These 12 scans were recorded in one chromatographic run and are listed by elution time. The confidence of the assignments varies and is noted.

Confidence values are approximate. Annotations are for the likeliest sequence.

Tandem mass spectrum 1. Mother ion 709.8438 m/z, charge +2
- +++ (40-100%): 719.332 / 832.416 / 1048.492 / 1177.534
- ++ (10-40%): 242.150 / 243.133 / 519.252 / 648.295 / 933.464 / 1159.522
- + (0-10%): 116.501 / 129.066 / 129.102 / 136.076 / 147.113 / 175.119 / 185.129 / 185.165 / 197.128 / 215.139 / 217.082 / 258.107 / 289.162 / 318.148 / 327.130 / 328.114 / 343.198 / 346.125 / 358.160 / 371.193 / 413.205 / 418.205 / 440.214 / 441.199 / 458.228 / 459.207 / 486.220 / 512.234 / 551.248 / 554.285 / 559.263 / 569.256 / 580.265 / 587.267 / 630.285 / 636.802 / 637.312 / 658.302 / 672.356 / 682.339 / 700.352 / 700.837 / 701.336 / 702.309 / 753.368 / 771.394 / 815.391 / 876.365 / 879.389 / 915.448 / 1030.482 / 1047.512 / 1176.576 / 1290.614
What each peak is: y6 (719.332), y9 (1048.492), y7 (832.416), y10 (1177.534), y8 (933.464), y5 (648.295), b3 (242.150), y4 (519.252), internal LE (243.133), y10-H2O (1159.522), y2 (289.162), y9-H2O (1030.482), internal LEN[Deamidated] (358.160), internal TL-H2O (197.128), b4 (371.193), b6 (587.267), p-H2O(2+) iso1 (701.336), a4 (343.198), internal TL (215.139), b7 (700.352), b6-H2O (569.256), y3 (418.205), y1 (175.119), b7-H2O (682.339), p-H2O(2+) (700.837), b2 (129.066), b5 (486.220), y5-H2O (630.285), internal EN[Deamidated]T-H2O (328.114), y8-H2O(2+) (458.228), y11-H2O(2+) (636.802), y11 (1290.614), y6-NH3 (702.309), internal LEN[Deamidated]T (459.207), y10-H2O(2+) (580.265), internal N[Deamidated]T (217.082), b8 (771.394), a7 (672.356), internal AL (185.129), y7-NH3 (815.391), y8-H2O (915.448), internal EN[Deamidated]T (346.125)
Likeliest peptide: GALEN[Deamidated]TLAETENR
Match probability: 0.99
Next best: nothing close
Elemental formula: C57H95N17O25

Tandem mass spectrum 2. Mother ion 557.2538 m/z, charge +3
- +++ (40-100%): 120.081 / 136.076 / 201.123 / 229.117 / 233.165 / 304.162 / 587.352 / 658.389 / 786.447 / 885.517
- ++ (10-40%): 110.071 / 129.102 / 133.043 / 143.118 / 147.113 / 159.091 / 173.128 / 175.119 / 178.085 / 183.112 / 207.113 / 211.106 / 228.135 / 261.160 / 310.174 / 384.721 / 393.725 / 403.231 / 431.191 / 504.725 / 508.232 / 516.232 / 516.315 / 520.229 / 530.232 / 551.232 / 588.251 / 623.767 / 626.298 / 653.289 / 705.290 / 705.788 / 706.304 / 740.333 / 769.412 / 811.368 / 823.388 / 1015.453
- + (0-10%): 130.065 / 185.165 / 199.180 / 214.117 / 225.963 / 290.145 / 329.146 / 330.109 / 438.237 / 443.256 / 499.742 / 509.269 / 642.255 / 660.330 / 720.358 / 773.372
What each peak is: imm F (120.081), imm Y (136.076), a2 (233.165), y2 (304.162), y1 (175.119), imm H (110.071), y10(2+) (588.251), y11(2+) (623.767), y12(2+) iso1 (705.788), y12(2+) (705.290), b2 (261.160), imm C(cam) (133.043), y9(2+) (508.232), y9 (1015.453), y6 (740.333), y7 (811.368)
Likeliest peptide: FLYAC[Carbamidomethyl]GFASHPN[Deamidated]ER
Match probability: 0.99
Next best: nothing close
Elemental formula: C75H104N20O22S

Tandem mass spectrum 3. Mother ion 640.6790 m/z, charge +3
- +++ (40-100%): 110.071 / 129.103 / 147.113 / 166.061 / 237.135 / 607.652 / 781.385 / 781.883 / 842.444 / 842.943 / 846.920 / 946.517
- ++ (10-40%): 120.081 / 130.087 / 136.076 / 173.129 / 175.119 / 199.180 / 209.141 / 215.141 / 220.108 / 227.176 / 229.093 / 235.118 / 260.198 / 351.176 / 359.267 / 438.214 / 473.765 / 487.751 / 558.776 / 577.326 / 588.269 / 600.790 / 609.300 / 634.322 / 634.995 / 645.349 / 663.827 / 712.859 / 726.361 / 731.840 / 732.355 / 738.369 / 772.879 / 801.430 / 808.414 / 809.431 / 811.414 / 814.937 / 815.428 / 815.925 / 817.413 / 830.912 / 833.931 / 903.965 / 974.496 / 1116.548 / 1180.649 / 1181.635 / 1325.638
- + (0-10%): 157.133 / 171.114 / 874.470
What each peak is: b2 (237.135), y15(3+) (607.652), y14(2+) iso1 (842.943), y1 (147.113), y8 (946.517), b13(2+) iso1 (781.883), b13(2+) (781.385), y14(2+) (842.444), y1-H2O (129.103), imm H (110.071), imm F (120.081), a2 (209.141), y2 (260.198), y8(2+) (473.765), y1-NH3 (130.087), b14(2+) (830.912), internal NN (229.093), b8(2+) (487.751), internal PDFLD (588.269), y14-NH3(2+) (833.931), p-NH3(3+) (634.995), b3 (351.176), y3 (359.267), b8 (974.496), internal PH (235.118)
Likeliest peptide: VHNNFKPHPDFLDVLK
Match probability: 0.90
Next best: nothing close
Elemental formula: C90H134N24O23; Peptide ends: one end was not made by the enzyme

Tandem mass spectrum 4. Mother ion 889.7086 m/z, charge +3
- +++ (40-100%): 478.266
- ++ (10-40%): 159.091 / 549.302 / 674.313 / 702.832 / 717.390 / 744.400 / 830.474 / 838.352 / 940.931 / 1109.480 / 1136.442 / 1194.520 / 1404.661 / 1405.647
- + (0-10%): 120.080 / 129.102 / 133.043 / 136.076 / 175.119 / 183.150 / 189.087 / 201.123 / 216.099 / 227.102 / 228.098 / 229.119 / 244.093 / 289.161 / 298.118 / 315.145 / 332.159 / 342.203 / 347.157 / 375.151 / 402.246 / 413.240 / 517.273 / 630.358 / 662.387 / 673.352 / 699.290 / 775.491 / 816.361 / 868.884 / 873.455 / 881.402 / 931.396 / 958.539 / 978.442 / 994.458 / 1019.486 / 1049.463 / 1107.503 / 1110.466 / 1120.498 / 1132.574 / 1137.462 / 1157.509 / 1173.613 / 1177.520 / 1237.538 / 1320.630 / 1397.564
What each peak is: y9 (1109.480), y6 (838.352), y14(2+) (868.884), y1 (175.119), a2 (201.123), y11 (1397.564), b7 (816.361), y10 (1237.538), imm C(cam) (133.043), b2 (229.119), b8 (931.396), y8 (994.458), b10 (1157.509), y11(2+) (699.290)
Likeliest peptide: DINEC[Carbamidomethyl]ALDPEIC[Carbamidomethyl]QN[Deamidated]GVC[Carbamidomethyl]ENM[Oxidation]LR
Match probability: 0.90
Next best: nothing close
Elemental formula: C105H171N31O42S4

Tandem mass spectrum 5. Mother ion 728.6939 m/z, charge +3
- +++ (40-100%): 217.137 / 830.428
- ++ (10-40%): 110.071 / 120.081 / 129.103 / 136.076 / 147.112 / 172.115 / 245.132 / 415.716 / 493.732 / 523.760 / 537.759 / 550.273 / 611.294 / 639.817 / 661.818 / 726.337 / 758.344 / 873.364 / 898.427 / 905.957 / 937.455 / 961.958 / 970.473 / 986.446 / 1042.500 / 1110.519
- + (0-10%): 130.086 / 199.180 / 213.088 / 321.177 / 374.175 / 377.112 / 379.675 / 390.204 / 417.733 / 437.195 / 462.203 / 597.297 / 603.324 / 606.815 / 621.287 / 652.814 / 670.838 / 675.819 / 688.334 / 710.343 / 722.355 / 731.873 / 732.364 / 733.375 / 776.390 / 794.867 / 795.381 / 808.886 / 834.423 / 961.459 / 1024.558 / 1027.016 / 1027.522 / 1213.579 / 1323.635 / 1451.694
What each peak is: y7 (830.428), imm H (110.071), y9 (1042.500), y1-H2O (129.103), imm F (120.081), y1 (147.112), y7(2+) (415.716), y18(2+) iso1 (1027.522), y11 (1213.579), y6 (733.375), y1-NH3 (130.086), y12(2+) (675.819), internal EFL (390.204), y18(2+) (1027.016), y13(2+) (732.364), b13 (1451.694)
Likeliest peptide: MTEFLVLHGNPDPSEELQK
Match probability: 0.40
Next best: something else - 0.60

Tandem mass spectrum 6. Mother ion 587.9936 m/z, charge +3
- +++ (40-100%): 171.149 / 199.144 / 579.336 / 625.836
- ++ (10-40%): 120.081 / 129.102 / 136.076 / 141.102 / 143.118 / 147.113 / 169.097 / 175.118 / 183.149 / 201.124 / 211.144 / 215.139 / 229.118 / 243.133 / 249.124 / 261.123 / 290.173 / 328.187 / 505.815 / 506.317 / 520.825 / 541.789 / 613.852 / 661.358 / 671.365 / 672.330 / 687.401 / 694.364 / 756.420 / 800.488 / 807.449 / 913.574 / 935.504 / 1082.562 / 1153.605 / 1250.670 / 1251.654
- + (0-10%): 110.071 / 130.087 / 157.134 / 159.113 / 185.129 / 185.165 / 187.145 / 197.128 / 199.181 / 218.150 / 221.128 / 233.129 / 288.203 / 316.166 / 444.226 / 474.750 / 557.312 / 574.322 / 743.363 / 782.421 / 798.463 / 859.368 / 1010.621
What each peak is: y4 (579.336), a2 (171.149), y10(2+) (625.836), b2 (199.144), y11(2+) (661.358), y10 (1250.670), imm F (120.081), b3 (328.187), y7 (935.504), y5 (694.364), internal EI-CO (215.139), internal PAFQLD (672.330), y6 (807.449), internal AP (169.097), y1 (175.118), y8 (1082.562), internal VE (229.118), internal AP-CO (141.102), internal EI (243.133), y8(2+) (541.789), y9 (1153.605), y4(2+) (290.173), internal VE-CO (201.124), internal PAFQ (444.226), imm H (110.071), y3-NH3(2+) (233.129), y13(2+) (782.421), y2 (288.203), internal IA (185.129), internal PAFQL (557.312), internal IA-CO (157.134), internal PAF (316.166)
Likeliest peptide: VVEIAPAFQLDPH[Carbamidomethyl]LR
Match probability: 0.75
Next best: something else - 0.25

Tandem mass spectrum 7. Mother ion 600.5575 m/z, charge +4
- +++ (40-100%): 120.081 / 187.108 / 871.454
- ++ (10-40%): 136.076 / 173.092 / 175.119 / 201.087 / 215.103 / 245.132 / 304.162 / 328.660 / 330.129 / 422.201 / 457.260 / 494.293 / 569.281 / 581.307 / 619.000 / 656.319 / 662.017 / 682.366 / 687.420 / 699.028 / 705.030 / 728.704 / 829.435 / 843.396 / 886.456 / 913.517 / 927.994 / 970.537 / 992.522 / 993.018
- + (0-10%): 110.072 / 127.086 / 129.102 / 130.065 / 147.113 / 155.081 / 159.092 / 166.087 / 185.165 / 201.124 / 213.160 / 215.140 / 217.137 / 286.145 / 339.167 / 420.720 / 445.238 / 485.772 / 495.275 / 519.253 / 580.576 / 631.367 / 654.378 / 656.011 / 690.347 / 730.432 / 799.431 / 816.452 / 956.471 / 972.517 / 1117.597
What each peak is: a2 (187.108), y15(2+) (871.454), b2 (215.103), y19(3+) (728.704), internal AE (201.087), y5 (656.319), y16(3+) (619.000), y16(2+) (927.994), y17(2+) iso1 (993.018), y17(3+) (662.017), y1 (175.119), internal AEE (330.129), imm Y (136.076), y18(3+) (705.030), y15(3+) (581.307), y5(2+) (328.660), internal AE-CO (173.092), y17(2+) (992.522), b3 (286.145), imm H (110.072), y7(2+) (420.720), y4 (519.253), y13(2+) (799.431)
Likeliest peptide: DVAEEIGSYRPLIDALHEQSR as its M+1 isotope
Match probability: 0.99
Next best: nothing close
Elemental formula: C103H164N30O36

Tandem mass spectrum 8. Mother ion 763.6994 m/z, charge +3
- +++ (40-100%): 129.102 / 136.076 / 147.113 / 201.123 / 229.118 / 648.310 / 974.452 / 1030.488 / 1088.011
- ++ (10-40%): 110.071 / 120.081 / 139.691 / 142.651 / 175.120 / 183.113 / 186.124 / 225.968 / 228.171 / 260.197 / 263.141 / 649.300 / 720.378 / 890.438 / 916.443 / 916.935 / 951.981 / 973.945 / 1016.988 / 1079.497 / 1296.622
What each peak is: y1-H2O (129.102), y18(2+) (1088.011), b2 (229.118), b9-H2O (974.452), a2 (201.123), y17(2+) (1030.488), imm Y (136.076), y1 (147.113), y16(2+) (973.945), y15(2+) (916.443), y10 (1296.622), imm H (110.071), y18-NH3(2+) (1079.497), y2 (260.197)
Likeliest peptide: IDLDNNGHIC[Carbamidomethyl]DYELNELLK as its M+1 isotope
Match probability: 0.85
Next best: something else - 0.15
Elemental formula: C98H154N26O35S

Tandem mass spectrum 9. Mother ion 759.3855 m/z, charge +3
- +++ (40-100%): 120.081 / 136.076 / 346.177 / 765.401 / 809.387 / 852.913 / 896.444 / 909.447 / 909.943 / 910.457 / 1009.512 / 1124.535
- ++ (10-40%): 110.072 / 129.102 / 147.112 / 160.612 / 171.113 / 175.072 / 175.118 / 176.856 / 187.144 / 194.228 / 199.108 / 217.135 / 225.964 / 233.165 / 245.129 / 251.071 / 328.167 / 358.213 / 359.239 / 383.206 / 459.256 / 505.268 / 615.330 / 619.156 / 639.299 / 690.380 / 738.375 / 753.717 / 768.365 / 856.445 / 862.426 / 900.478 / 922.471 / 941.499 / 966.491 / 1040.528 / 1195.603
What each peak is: y15(2+) (852.913), imm F (120.081), y6 (765.401), y16(2+) iso1 (909.943), imm Y (136.076), y9 (1124.535), b3 (346.177), y16(2+) (909.447), y14(2+) (809.387), y8 (1009.512), y7 (896.444), a2 (171.113), y6(2+) (383.206), internal PF (245.129), b2 (199.108), y10 (1195.603), y1 (175.118), y8(2+) (505.268), b4 (459.256), internal PFL (358.213), imm H (110.072), p-NH3(3+) (753.717), b9-H2O (900.478), y3 (359.239), internal PF-CO (217.135), b3-H2O (328.167)
Likeliest peptide: TPFLLSGTTYADLMPH[Carbamidomethyl]DLAR
Match probability: 0.65
Next best: TPFLLSGTTYADLMPHD[Carbamidomethyl]LAR - 0.10; something else - 0.25

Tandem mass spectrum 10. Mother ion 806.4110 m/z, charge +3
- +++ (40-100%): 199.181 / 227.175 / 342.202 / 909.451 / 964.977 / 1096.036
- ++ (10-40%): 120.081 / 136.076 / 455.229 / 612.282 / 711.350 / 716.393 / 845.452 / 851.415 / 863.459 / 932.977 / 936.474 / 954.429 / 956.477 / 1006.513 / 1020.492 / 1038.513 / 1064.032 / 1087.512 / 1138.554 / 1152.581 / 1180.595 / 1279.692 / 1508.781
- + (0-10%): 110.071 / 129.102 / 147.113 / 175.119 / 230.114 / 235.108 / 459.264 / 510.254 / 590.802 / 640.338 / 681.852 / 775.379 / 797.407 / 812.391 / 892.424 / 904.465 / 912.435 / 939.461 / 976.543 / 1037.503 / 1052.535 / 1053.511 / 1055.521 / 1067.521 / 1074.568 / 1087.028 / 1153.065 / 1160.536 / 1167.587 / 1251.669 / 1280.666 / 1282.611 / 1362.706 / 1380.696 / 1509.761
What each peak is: none
Likeliest peptide: unidentified

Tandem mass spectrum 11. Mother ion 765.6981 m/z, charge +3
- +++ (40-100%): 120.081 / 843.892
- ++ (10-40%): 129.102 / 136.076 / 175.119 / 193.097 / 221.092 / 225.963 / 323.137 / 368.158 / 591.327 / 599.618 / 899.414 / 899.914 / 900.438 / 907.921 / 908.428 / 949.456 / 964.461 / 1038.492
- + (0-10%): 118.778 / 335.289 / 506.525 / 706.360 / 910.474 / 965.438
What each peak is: y15(2+) (843.892), imm F (120.081), b3 (368.158), y16(2+) iso1 (908.428), y16-NH3(2+) iso1 (899.914), y17(2+) (964.461), y16(2+) (907.921), y16-NH3(2+) (899.414), imm Y (136.076), a2 (193.097), b2 (221.092), y1 (175.119), y5 (591.327), b6 (706.360)
Likeliest peptide: GYFIQPTVFGDVQDDMTIAR plus a sodium ion in place of a proton (+21.982 Da), site not determined
Match probability: 0.40
Next best: something else - 0.60

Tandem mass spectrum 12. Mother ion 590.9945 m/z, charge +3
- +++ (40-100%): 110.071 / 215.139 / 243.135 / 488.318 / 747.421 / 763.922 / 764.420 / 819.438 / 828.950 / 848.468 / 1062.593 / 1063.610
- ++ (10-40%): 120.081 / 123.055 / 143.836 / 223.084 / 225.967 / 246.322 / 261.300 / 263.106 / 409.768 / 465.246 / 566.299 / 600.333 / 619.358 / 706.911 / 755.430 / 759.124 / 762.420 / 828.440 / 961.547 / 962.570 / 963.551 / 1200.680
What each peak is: a2 (215.139), y14(2+) iso1 (764.420), y7 (747.421), y8 (848.468), y10 (1062.593), y14(2+) (763.922), b2 (243.135), imm H (110.071), y4 (488.318), y15-H2O(2+) (819.438), y9 (961.547), y15(2+) (828.440), y11(2+) (600.333), y5 (619.358), internal DVLH (465.246)
Likeliest peptide: IEDVLHTLTGAMSLLR as its M+2 isotope
Match probability: 0.99
Next best: nothing close
Elemental formula: C77H133N21O24S; Protein's organism: Scophthalmus maximus

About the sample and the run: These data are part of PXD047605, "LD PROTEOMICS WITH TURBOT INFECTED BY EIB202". Organism(s): Scophthalmus maximus. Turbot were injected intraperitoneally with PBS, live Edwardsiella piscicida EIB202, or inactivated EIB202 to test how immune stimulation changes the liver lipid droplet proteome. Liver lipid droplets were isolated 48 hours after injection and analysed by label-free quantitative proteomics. Experimental condition: material: liver lipid droplets; time: 48 hours post-injection; treatment: PBS injection (control). The peptides result from digestion with trypsin. Setup: Q Exactive HF, HCD.